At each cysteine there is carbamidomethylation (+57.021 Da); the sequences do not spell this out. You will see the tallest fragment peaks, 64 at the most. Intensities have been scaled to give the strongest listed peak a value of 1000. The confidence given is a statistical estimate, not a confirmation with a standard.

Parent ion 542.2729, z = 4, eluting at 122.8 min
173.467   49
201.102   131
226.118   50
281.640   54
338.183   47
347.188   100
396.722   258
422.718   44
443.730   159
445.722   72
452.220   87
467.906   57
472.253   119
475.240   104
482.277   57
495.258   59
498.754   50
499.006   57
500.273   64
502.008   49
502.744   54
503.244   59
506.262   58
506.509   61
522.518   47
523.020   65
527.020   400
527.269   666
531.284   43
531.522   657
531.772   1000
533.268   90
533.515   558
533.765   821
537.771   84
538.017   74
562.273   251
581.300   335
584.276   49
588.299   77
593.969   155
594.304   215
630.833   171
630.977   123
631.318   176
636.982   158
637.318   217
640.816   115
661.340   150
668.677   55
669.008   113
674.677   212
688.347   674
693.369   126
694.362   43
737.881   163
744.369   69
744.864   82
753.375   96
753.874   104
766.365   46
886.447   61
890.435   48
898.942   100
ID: (carb)-TLEHLEHTYLPQVSHYR (uncertain, 50%)
Precursor neutral mass: 2165.062 Da
Assigned peaks:
y2 +YR 338.183
y3 +H 475.240
y4 +S 562.273
y4 2+ 281.640
y5 +V 661.340
y7 +PQ 886.447
y7 2+ 443.730
y8 2+ +L 500.273
y14 3+ 593.969
y15 3+ +E 636.982
y16 3+ +L 674.677
y16 4+ 506.262
b7 2+ 452.220
b8 2+ +T 502.744
b9 2+ +Y 584.276
b10 2+ +L 640.816
b12 2+ +PQ 753.375
b12-H2O 2+ 744.369
b12-NH3 2+ 744.864
prec-H2O 4+ 537.771
prec-NH3 4+ 538.017
b8 2+ 13C 503.244
y16 4+ 13C 506.509
y14 3+ 13C 594.304
y15 3+ 13C 637.318
b12 2+ 13C 753.874

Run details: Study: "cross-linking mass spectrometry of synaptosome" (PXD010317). The sample is from Mus musculus. The sample: run type: fraction series; strain: C57BL/6; material: hippocampus; extract: synaptosome fraction; treatment: DSSO cross-linking; fraction: SCX fraction 19. Digest: trypsin. Mass spectrometer: LTQ Orbitrap Elite. Fragmentation method: CID.